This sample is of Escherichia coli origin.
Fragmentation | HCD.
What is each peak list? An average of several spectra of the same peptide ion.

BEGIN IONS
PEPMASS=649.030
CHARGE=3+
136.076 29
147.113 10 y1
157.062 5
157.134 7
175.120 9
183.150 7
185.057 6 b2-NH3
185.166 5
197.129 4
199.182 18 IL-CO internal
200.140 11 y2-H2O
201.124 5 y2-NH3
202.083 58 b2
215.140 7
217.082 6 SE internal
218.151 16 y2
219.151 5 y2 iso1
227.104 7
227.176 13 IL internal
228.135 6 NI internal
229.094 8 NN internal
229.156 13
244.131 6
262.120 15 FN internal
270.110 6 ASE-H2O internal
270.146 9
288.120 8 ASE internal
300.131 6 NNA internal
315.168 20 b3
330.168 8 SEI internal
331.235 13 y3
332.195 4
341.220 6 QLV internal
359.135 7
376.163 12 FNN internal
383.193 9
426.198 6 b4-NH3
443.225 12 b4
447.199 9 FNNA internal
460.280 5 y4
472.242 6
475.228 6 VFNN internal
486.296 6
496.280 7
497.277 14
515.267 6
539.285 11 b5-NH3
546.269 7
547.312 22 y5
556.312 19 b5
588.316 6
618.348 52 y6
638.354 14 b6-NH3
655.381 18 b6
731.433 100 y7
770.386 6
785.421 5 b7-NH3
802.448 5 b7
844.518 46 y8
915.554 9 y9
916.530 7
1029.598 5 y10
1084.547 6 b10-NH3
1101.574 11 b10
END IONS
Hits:
#1 SNIQLVFNNAILASEIAK - 99%
Molecular formula: C87H145N23O27
Protein: Pseudouridine-5'-phosphate glycosidase (psuG, P33025)
Position in protein: 288-305
Protein's organism: Escherichia coli
Order taken from the database: S1-N2